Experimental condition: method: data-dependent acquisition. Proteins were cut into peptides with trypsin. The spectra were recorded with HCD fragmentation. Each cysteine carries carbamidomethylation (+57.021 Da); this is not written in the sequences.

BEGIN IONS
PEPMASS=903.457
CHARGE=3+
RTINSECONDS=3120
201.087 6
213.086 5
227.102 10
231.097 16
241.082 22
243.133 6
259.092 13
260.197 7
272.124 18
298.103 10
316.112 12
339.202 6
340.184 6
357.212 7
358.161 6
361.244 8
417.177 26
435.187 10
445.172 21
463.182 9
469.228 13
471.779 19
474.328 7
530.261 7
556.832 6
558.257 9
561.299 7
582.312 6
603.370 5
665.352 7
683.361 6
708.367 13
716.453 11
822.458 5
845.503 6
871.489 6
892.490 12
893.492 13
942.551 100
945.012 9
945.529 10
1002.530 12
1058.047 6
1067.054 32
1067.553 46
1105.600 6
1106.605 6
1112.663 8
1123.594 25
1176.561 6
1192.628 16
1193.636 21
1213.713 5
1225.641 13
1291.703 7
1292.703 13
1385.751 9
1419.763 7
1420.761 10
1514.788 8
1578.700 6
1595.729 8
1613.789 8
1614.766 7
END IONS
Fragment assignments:
* 260.197 = y2
* 361.244 = y3
* 474.328 = y4
* 603.370 = y5
* 716.453 = y6
* 845.503 = y7
* 942.551 = y8
* 471.779 = y8²⁺
* 1112.663 = y9
* 556.832 = y9²⁺
* 1213.713 = y10
* 1385.751 = y12
* 1514.788 = y13
* 871.489 = y15²⁺
* 945.012 = y16²⁺
* 1002.530 = y17²⁺
* 1067.054 = y18²⁺
* 1123.594 = y19²⁺
* 1225.641 = y21²⁺
* 259.092 = b2
* 316.112 = b3
* 463.182 = b4
* 1058.047 = y18-H2O²⁺
* 241.082 = b2-H2O
* 298.103 = b3-H2O
* 445.172 = b4-H2O
* 558.257 = b5-H2O
* 1176.561 = b10-H2O
* 1578.700 = b14-H2O
* 231.097 = a2
* 435.187 = a4
* 227.102 = PE internal
* 243.133 = IE internal
* 339.202 = KVE-H2O internal
* 340.184 = PEL internal
* 357.212 = KVE internal
* 358.161 = IED internal
* 469.228 = PELE internal
* 582.312 = PELEL internal
* 683.361 = PELELT internal
* 1067.553 = y18²⁺ isotope
First choice: EEGFIEDFKVEGDTK(ac)PELELTLK, 0.90
PTMs: acetylation on K15; Molecular formula: C122H190N26O43; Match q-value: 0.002; Order not fixed by the main ion series: K9-V10, G12-D13, L22-K23